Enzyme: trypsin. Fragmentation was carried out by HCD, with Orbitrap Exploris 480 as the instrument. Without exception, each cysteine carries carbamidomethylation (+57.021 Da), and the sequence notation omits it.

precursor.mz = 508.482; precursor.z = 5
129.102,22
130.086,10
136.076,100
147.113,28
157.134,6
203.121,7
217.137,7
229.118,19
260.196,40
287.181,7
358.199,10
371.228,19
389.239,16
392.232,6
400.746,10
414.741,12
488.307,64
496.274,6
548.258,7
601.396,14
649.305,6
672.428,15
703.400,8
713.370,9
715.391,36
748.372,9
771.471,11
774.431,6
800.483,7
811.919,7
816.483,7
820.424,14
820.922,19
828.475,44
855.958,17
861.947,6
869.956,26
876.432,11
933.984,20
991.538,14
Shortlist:
1. MVRTINLYYNNRTVQAIVELK, 0.99
Modifications: none | Formula: C113H188N32O32S | Explained intensity: 87% | Measured neutral mass: 2537.374 Da
Ions assigned:
136.08 imm(Y)
488.31 y4
828.48 b7
260.20 y2
715.39 b6
147.11 y1
869.96 b14++
129.10 y1-H2O
933.98 b15++
229.12 internal VE
371.23 y3-H2O
820.92 b13++ M+1
855.96 y14++
389.24 y3
672.43 y6
820.42 b13++
601.40 y5
991.54 b8
414.74 b7++
130.09 y1-NH3
400.75 y7++
358.20 b6++
800.48 y7
203.12 a2
548.26 internal YNNR
496.27 b8++
392.23 y7-NH3++
774.43 y13++